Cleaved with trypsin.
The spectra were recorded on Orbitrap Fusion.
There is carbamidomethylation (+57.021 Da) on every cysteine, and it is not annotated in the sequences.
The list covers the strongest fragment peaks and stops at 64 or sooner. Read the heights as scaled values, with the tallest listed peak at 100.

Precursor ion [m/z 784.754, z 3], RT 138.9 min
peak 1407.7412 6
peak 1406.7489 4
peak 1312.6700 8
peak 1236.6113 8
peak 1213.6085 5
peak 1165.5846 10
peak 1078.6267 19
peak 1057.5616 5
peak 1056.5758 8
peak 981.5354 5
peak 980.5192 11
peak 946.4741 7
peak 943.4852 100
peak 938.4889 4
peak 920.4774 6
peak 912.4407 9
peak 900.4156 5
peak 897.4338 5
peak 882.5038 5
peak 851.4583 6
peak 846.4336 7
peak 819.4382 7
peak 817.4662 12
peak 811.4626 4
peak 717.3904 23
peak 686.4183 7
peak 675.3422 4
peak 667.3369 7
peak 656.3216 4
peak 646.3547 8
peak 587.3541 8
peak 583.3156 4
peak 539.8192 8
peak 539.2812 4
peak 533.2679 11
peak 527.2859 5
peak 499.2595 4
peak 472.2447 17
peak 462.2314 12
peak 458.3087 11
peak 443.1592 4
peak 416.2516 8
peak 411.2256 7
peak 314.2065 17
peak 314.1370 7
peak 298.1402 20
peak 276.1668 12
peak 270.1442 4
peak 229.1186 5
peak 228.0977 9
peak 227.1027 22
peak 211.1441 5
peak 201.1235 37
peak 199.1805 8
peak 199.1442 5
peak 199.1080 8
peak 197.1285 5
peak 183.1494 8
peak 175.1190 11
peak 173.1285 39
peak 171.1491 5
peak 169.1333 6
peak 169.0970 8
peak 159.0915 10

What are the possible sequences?
SSAPALEQQIASLLPEALAGETR
Estimated confidence: very high, 99%
Runners-up: none

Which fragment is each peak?
175.1190 y1 | 228.0977 b3-H2O | 276.1668 y2 | 298.1402 int(PEA) | 314.2065 int(SLL) | 411.2256 int(PALE) | 462.2314 y4 | 472.2447 y9²⁺ | 527.2859 b6 | 533.2679 y5 | 539.2812 int(PALEQ) | 646.3547 y6 | 656.3216 b7 | 667.3369 int(PALEQQ) | 717.3904 y7 | 846.4336 y8 | 912.4407 b9 | 943.4852 y9 | 1056.5758 y10 | 1165.5846 b12-H2O

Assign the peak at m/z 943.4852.
You are looking at y9 at m/z 943.4852, which corresponds to the last 9 residues (PEALAGETR), charge 1+.

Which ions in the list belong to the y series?
y1, y2, y4, y5, y6, y7, y8, y9 and y10.